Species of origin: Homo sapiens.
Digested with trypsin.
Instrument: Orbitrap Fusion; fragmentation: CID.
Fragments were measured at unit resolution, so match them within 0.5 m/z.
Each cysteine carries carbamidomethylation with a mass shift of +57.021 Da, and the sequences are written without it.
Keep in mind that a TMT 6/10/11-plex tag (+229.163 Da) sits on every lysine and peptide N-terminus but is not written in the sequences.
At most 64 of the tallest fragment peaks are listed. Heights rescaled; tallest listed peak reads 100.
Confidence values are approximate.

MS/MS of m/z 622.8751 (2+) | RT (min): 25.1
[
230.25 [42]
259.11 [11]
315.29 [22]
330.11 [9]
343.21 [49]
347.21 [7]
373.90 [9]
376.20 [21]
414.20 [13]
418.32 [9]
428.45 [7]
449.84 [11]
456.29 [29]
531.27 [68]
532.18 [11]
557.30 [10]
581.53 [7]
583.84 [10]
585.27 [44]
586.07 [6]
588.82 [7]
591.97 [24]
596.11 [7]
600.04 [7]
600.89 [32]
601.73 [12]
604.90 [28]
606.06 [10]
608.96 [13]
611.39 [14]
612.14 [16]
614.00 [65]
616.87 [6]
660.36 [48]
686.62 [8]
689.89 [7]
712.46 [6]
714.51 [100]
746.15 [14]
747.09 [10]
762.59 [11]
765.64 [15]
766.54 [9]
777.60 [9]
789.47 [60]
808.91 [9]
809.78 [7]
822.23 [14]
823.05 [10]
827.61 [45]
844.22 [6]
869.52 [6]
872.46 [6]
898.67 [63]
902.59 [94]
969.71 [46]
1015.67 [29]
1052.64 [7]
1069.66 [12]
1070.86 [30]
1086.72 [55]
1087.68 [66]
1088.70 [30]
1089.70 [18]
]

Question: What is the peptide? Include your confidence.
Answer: LIEELAATR - confident, 99%

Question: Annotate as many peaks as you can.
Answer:
- 259.11: y(2)-NH3
- 315.29: a(1)
- 343.21: b(1)
- 347.21: y(3)
- 418.32: y(4)
- 428.45: a(2)
- 456.29: b(2)
- 531.27: y(5)
- 532.18: y(5) iso1
- 557.30: a(3)
- 585.27: b(3)
- 614.00: precursor-H2O^2
- 660.36: y(6)
- 714.51: b(4)
- 789.47: y(7)
- 827.61: b(5)
- 898.67: b(6)
- 902.59: y(8)
- 969.71: b(7)
- 1052.64: b(8)-H2O
- 1070.86: b(8)

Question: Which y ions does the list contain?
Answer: y3, y4, y5, y6, y7 and y8.

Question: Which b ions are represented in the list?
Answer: b1, b2, b3, b4, b5, b6, b7 and b8.